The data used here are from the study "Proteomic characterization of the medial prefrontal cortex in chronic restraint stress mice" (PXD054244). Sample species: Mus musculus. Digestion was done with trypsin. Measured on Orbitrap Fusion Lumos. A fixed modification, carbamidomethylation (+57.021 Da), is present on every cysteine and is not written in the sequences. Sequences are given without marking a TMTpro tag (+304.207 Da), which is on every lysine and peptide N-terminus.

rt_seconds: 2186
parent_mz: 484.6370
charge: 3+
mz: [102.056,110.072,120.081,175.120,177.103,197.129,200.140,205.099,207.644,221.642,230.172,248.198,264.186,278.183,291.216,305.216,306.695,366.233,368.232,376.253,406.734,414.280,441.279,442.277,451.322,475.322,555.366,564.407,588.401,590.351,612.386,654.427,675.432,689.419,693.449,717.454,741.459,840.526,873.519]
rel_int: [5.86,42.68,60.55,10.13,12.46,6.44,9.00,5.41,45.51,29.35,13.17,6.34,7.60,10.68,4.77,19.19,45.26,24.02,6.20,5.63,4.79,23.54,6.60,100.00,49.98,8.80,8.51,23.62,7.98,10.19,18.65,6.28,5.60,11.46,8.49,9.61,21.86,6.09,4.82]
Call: HLGFELK (uncertain); or HIGFELK (uncertain)
Annotation for the leading candidate: E immonium (102.056); H immonium (110.072); F immonium (120.081); int GF-CO (177.103); int GF (205.099); b1^2+ (221.642); b2^2+ (278.183); intact tag (305.216); b3^2+ (306.695); a1 (414.280); b1 (442.277); y1 (451.322); b2 (555.366); y2 (564.407); b3 (612.386); y3-H2O (675.432); y3 (693.449); y4 (840.526)